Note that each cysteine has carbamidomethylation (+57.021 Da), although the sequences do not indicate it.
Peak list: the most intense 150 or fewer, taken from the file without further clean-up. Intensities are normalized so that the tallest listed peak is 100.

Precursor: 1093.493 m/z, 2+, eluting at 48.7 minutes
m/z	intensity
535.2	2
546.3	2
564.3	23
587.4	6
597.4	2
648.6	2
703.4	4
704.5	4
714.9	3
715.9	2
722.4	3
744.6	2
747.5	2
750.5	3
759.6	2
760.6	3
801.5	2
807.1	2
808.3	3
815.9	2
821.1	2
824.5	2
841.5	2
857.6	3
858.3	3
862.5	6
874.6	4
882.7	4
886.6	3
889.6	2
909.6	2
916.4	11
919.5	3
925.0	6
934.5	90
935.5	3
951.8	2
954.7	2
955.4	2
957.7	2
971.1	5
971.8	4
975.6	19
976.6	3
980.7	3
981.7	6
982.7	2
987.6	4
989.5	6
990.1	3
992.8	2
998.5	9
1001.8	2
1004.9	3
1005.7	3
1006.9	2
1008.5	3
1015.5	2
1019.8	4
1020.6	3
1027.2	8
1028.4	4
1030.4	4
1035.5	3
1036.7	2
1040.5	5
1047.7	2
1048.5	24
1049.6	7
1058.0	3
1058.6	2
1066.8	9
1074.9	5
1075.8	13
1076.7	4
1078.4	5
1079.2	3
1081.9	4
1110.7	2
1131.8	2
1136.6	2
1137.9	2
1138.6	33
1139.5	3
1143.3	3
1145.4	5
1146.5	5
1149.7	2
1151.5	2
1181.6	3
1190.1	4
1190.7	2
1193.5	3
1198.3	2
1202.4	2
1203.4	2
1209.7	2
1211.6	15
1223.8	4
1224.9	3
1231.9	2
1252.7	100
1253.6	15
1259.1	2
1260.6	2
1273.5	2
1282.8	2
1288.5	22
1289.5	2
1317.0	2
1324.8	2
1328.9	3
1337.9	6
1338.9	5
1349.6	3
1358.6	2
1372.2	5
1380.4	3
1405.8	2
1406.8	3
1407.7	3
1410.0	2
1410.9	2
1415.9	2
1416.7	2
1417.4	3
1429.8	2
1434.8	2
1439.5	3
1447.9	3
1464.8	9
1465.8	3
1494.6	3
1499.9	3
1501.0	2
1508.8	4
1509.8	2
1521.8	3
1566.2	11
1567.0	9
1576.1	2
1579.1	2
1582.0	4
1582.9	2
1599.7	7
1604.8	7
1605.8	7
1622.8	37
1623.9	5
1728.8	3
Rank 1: VARFICDIYNPDGTPFEGD 0.99
Modified residues: only the fixed ones
Calculated monoisotopic mass: 2184.9786 Da
Neutral mass: 2184.971 Da
Cleavage: one end was not made by the enzyme
Stretches of unproven order: V1-I5, P11-D12, P15-E17
Matched peaks: y5-H2O 546.3, y5 564.3, b5 587.4, y7 722.4, b6 747.5, b7 862.5, y9-H2O 916.4, y9 934.5, y9 M+1 935.5, b8 975.6, b8 M+1 976.6, b17++ 998.5, b18++ 1027.2, y10-H2O 1030.4, y10 1048.5, y10 M+1 1049.6, b9 1138.6, b9 M+1 1139.5, y11 1211.6, b10 1252.7, b10 M+1 1253.6, b12 1464.8, b12 M+1 1465.8, b13 1521.8, y14 1599.7, b14-H2O 1604.8, b14 1622.8, b14 M+1 1623.9

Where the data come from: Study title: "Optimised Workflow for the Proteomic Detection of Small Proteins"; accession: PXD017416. Source species: Bacillus subtilis subsp. subtilis str. 168. Cells sonicated; optional small-protein enrichment on 8.5 nm pore styrene-divinylbenzene resin; TCEP/iodoacetamide; digestion with trypsin, Lys-C or Arg-C (RapiGest in main experiment); C18 tips; nanoLC C18 20 cm; top20 CID on Orbitrap Elite or top10 HCD on Q Exactive. Recorded for this sample: strain: 168 trp+; material: cells (intracellular proteins); extract: Lys-C digest; method: LTQ Orbitrap Elite, CID. Proteins were digested with trypsin. For these spectra the fragmentation method was CID. Expect fragment mass errors of up to 0.5 m/z.